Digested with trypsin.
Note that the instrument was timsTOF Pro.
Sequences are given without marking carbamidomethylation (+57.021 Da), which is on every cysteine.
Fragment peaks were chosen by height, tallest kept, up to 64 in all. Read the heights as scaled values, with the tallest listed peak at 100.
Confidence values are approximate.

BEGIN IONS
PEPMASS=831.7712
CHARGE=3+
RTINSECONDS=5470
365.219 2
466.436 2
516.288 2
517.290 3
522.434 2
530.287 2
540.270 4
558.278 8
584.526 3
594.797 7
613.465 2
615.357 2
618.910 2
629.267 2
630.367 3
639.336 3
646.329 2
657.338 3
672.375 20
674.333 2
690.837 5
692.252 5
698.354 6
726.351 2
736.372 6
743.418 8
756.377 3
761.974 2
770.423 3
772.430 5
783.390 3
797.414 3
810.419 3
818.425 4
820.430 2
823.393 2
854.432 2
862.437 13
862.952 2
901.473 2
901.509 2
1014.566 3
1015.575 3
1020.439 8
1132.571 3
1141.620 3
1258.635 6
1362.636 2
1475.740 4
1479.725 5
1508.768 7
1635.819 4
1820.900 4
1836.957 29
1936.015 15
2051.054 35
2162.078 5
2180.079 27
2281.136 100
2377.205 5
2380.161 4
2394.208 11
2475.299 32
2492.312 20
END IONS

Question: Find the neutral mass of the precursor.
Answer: That works out to 2492.292 Da: (m/z − 1.00728) × 3.

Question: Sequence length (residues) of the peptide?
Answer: 23 residues long.

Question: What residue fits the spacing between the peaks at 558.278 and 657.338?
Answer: Between the peaks lies a gap of 99.060, matching valine (V), for which the residue mass is 99.068.

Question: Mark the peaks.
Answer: {"516.288": "y4", "540.270": "b5-18", "558.278": "b5", "615.357": "y5", "639.336": "b6-18", "657.338": "b6", "672.375": "y6", "698.354": "y13^2", "743.418": "y7", "770.423": "b7", "810.419": "y15-17^2", "862.437": "y16^2", "901.473": "y9", "1014.566": "y10", "1015.575": "y10 isotope", "1132.571": "y21-17^2", "1258.635": "y12", "1479.725": "b13", "1508.768": "y14", "1836.957": "y17", "1936.015": "y18", "2051.054": "y19", "2162.078": "y20-18", "2180.079": "y20", "2281.136": "y21", "2377.205": "y22-17", "2394.208": "y22"}

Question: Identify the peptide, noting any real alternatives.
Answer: VLTEDVISQLHDELASAGVNLNR, probability 0.99

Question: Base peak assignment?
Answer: The identity of the m/z 2281.136 peak is y21: the last 21 residues (TEDVISQLHDELASAGVNLNR), charge 1+.

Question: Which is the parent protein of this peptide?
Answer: Apolipoprotein D (LOC116040062, A0A8D0CUQ8, Sander lucioperca), residues 168 to 190.